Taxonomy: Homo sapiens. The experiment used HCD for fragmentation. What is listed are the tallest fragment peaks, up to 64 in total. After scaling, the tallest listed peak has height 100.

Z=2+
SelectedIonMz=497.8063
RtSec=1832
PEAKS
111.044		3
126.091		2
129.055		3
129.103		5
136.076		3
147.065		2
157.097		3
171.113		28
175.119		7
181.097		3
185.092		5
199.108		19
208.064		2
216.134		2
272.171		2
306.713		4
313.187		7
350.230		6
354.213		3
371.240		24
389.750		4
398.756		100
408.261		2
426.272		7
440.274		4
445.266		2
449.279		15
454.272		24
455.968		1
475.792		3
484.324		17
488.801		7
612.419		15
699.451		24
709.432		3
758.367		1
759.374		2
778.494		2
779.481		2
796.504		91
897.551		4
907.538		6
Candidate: PTPSKIPVR [very strong]
Precursor mass error: +0.9 ppm | Explained intensity: 86% | Protein's organism: Homo sapiens | Residues whose order the peaks leave open: P7-V8
Fragment annotation: 398.756 -> y7++, 796.504 -> y7+, 171.113 -> a2+, 371.240 -> y3+, 699.451 -> y6+, 199.108 -> b2+, 484.324 -> y4+, 612.419 -> y5+, 449.279 -> y8++, 426.272 -> internal-PSKI, 488.801 -> precursor-H2O++, 175.119 -> y1+, 313.187 -> internal-PSK, 350.230 -> y6++, 185.092 -> internal-PS, 897.551 -> y8+, 389.750 -> y7-H2O++, 440.274 -> y8-H2O++, 306.713 -> y5++, 181.097 -> b2-H2O+, 157.097 -> internal-PS-CO, 354.213 -> y3-NH3+, 216.134 -> internal-SK, 779.481 -> y7-NH3+, 778.494 -> y7-H2O+